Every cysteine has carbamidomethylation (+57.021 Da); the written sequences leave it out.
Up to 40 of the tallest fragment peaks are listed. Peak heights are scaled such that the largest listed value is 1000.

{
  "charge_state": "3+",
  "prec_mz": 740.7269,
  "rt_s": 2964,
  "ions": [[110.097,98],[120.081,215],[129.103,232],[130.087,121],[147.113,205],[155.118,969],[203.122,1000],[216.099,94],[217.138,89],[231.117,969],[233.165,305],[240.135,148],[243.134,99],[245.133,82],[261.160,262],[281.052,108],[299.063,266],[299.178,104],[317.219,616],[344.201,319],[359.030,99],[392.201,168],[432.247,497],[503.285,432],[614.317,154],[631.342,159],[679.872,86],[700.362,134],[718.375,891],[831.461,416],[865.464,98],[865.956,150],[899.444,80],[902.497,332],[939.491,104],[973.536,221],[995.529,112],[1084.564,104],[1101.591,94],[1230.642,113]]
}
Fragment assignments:
y1: 147.11
y3: 317.22
y4: 432.25
y5: 503.29
y6: 631.34
y7: 718.38
y8: 831.46
y9: 902.50
y10: 973.54
y11: 1101.59
y12: 1230.64
y13^2: 679.87
y18^2: 995.53
b2: 231.12
b3: 344.20
y1-18: 129.10
y1-17: 130.09
y6-17: 614.32
y7-18: 700.36
y11-17: 1084.56
a2: 203.12
int SQ: 216.10
int ML-28: 217.14
int LF-28: 233.17
int LE: 243.13
int ML: 245.13
int LF: 261.16
int MLF: 392.20
immonium F: 120.08
What it could be:
1. VMLFLEEKEQAALSQAN[Deamidated]GIK, 0.99
Theoretical neutral mass: 2219.1508 Da
Share of listed intensity explained: 79%
Bond coverage: 14 of 19
Observed mass: 2219.159 Da

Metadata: The sample was taken from Homo sapiens. Fragmentation | HCD.